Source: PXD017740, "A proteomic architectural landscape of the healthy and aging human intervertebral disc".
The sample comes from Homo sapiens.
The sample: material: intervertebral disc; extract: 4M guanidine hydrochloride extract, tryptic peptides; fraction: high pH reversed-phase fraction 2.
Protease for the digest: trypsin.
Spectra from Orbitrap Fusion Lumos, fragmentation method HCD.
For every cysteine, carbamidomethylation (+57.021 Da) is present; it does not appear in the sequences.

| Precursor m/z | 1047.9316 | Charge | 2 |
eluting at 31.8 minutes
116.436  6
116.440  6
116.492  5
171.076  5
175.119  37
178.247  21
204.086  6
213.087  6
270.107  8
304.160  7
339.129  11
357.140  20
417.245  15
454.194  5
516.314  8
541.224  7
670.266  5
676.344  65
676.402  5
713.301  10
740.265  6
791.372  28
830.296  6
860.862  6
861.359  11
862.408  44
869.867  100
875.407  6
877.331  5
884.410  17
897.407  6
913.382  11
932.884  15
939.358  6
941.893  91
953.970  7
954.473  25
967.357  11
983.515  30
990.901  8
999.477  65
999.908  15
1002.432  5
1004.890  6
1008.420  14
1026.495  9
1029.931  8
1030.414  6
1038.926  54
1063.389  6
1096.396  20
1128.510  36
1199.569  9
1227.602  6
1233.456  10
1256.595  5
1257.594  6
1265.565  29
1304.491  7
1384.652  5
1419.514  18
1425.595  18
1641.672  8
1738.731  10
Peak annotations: 175.119 = y1, 213.087 = b2, 270.107 = b3, 304.160 = y2, 339.129 = b4-H2O, 357.140 = b4, 417.245 = y3, 454.194 = b5, 516.314 = y4, 541.224 = b6, 670.266 = b7, 676.344 = y5, 713.301 = y11^2+, 740.265 = internal PSECHE, 791.372 = y6, 830.296 = b8, 860.862 = y14-H2O^2+, 861.359 = y14-NH3^2+, 862.408 = y7, 869.867 = y14^2+, 913.382 = y15^2+, 932.884 = y16-H2O^2+, 939.358 = a9, 941.893 = y16^2+, 967.357 = b9, 990.901 = y17-NH3^2+, 1038.926 = prec-H2O^2+, 1096.396 = b10, 1128.510 = y9, 1233.456 = b11, 1265.565 = y10, 1304.491 = b12, 1419.514 = b13, 1425.595 = y11, 1641.672 = y13, 1738.731 = y14
Match: PDGSPSECHEHADCVLER - 0.99
Modifications: only the fixed ones; Chemical formula: C83H127N27O33S2; Calculated monoisotopic mass: 2093.8531 Da; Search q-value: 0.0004; Protein match: Cartilage oligomeric matrix protein (COMP, P49747); Position in protein: 230-247; Stretches of unproven order: P1-D2